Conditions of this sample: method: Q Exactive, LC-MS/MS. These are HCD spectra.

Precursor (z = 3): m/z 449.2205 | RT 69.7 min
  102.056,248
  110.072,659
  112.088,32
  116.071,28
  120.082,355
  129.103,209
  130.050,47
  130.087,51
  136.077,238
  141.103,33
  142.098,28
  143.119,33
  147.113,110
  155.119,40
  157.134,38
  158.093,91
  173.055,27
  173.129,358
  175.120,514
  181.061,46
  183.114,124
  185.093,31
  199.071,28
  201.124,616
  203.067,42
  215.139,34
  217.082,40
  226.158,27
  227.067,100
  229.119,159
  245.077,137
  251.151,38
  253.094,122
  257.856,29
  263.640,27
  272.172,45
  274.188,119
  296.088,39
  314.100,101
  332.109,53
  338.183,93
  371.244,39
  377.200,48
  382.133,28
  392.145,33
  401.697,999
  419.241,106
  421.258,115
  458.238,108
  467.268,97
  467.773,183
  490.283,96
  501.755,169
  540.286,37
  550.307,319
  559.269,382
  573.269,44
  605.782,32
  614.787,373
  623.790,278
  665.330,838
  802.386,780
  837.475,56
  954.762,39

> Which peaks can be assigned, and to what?
| m/z | ion |
|---|---|
| 175.120 | y1 +R |
| 274.188 | y2 +V |
| 421.258 | y3 +F |
| 665.330 | y5 +DE |
| 802.386 | y6 +H |
| 401.697 | y6²⁺ |
| 458.238 | y7²⁺ +I |
| 501.755 | y8²⁺ +S |
| 559.269 | y9²⁺ +D |
| 623.790 | y10²⁺ +E |
| 229.119 | b2 +VE |
| 158.093 | y1-NH3 |
| 614.787 | y10-H2O²⁺ |
| 201.124 | a2 |
| 203.067 | internal DS |
| 217.082 | internal ED-CO |
| 227.067 | internal ED-H2O |
| 245.077 | internal ED |
| 251.151 | internal IH |
| 253.094 | internal HD |
| 314.100 | internal EDS-H2O |
| 332.109 | internal EDS |
| 338.183 | internal SIH |
| 392.145 | internal DEF |
| 102.056 | immonium E |
| 110.072 | immonium H |
| 112.088 | immonium R-NH3 |
| 120.082 | immonium F |

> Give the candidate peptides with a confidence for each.
#1 VEDSIHDEFVR (high, 99%)

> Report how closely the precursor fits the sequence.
+6.4 ppm, based on a calculated m/z of 449.2176.